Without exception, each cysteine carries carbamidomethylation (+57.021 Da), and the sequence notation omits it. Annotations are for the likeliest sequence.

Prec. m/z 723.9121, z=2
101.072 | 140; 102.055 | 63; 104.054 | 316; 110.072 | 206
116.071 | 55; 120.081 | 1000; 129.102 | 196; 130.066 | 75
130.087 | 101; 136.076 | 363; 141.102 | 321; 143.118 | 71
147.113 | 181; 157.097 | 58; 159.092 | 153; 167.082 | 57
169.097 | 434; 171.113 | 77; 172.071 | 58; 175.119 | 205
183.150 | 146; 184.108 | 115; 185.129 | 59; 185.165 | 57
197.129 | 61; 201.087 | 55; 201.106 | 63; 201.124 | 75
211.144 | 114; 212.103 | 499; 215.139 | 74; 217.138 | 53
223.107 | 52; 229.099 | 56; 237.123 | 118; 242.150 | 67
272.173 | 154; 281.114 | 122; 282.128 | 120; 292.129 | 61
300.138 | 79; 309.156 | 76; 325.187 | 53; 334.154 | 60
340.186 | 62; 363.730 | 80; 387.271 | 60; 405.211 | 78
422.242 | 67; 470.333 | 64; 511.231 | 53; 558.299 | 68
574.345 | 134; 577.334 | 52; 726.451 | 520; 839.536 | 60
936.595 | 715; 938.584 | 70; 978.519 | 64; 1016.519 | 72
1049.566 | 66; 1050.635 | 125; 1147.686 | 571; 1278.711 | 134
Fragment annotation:
  936.60 y8
  1147.69 y10
  726.45 y6
  212.10 internal PN
  169.10 b2
  141.10 a2
  104.05 imm M
  175.12 y1
  183.15 internal PL-CO
  574.35 y10²⁺
  1050.64 y9
  282.13 b3-H2O
  184.11 internal PN-CO
  211.14 internal PL
  363.73 y6²⁺
  300.14 b3
  309.16 internal PNP
  422.24 internal PNPL
  201.11 internal PM-CO
  102.06 imm E
  340.19 internal PLE
  387.27 y3
  839.54 y7
  229.10 internal PM
  325.19 internal NPL
  511.23 b5
Possible sequences:
* APMPNPLPLEVLR [99%]
Modifications: none; Elemental formula: C66H111N17O17S; Precursor mass error: +2.2 ppm; Bonds covered: 8 of 12; Precursor neutral mass: 1445.810 Da

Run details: enzyme=trypsin. Note that fragmentation was by HCD.